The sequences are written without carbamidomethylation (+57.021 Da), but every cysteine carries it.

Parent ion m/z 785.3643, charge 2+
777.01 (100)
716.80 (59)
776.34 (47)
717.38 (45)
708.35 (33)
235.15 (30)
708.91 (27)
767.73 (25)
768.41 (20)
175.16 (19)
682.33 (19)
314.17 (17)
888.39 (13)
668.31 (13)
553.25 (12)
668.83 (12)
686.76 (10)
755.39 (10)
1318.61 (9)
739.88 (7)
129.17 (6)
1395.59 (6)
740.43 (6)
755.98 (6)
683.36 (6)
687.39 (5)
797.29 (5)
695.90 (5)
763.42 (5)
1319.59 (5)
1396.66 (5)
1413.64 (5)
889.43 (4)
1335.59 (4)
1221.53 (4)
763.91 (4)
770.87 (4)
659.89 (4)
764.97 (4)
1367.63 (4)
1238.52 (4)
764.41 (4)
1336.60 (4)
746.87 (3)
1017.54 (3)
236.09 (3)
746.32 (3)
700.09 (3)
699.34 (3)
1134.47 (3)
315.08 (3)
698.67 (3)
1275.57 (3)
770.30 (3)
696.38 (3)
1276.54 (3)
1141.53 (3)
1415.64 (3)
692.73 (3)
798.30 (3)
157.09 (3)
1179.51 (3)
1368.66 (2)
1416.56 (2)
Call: HPPSPTRDECFAR (0.99)
Mods: only the fixed ones
Precursor mass error: -0.9 ppm
Matched intensity: 45%
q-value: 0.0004
Protein match: Extracellular matrix protein 1 (ECM1, Q16610)
Annotated peaks: 175.16 (y(1)), 553.25 (y(4)), 682.33 (y(5)), 797.29 (y(6)), 1238.52 (y(10)), 1335.59 (y(11)), 668.31 (y(11)²⁺), 716.80 (y(12)²⁺), 235.15 (b(2)), 888.39 (b(8)), 1017.54 (b(9)), 1395.59 (b(12)), 157.09 (y(1)-H2O), 1134.47 (y(9)-NH3), 1221.53 (y(10)-NH3), 1318.61 (y(11)-NH3), 1415.64 (y(12)-NH3), 314.17 (b(3)-H2O), 755.39 (b(7)-H2O), 1367.63 (a(12)), 776.34 (prec-H2O²⁺), 683.36 (y(5) iso1), 798.30 (y(6) iso1), 889.43 (b(8) iso1), 1319.59 (y(11)-NH3 iso1), 1336.60 (y(11) iso1), 1396.66 (b(12) iso1), 1416.56 (y(12)-NH3 iso1)

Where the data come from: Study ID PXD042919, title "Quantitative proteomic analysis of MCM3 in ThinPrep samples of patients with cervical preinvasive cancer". Species: Homo sapiens. Sample details: material: cervical cytology cells (ThinPrep liquid-based sample); method: Orbitrap Fusion Lumos, DDA. Peptides were generated by digestion with trypsin. MS2 resolution: low (0.5 m/z tolerance).